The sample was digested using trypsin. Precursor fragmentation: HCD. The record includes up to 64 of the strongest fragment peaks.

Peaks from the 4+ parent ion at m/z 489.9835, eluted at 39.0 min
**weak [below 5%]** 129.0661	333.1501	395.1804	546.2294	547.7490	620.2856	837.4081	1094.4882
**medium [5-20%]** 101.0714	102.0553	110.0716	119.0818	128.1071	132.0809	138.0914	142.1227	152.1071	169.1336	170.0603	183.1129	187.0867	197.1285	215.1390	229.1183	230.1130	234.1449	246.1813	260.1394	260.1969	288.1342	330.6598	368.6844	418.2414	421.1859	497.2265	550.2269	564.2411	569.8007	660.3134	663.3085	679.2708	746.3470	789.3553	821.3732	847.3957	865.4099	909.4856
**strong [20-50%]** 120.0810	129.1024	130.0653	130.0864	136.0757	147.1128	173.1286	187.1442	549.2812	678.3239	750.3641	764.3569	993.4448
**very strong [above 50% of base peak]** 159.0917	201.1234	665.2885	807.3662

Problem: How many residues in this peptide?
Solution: A total of 15 residues.

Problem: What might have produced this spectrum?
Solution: VTERYDVTWEEMRDK (confidence 99%)

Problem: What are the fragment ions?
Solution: 102.0553 immonium E; 129.1024 y(1)-H2O; 130.0864 y(1)-NH3; 136.0757 immonium Y; 147.1128 y(1); 159.0917 immonium W; 173.1286 a(2); 183.1129 b(2)-H2O; 201.1234 b(2); 260.1394 internal TW-CO; 288.1342 internal TW; 330.6598 y(5)-H2O++; 395.1804 y(6)-H2O++; 418.2414 y(3); 497.2265 y(7)++; 547.7490 y(8)++; 549.2812 y(4); 564.2411 internal ERYD; 660.3134 y(5)-H2O; 678.3239 y(5); 746.3470 b(6)-H2O; 764.3569 b(6); 789.3553 y(6)-H2O; 807.3662 y(6); 993.4448 y(7); 1094.4882 y(8)

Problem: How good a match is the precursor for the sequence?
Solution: The error is +0.1 ppm relative to the theoretical m/z of 489.9835.

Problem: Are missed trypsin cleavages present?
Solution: Uncut after R4 and R13; total 2.

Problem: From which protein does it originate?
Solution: ER membrane protein complex subunit 2 (Emc2, Q9CRD2), residues 4 to 18.

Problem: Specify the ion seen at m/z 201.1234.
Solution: mz=201.1234; ion=b(2); description=the first 2 residues (VT), charge 1+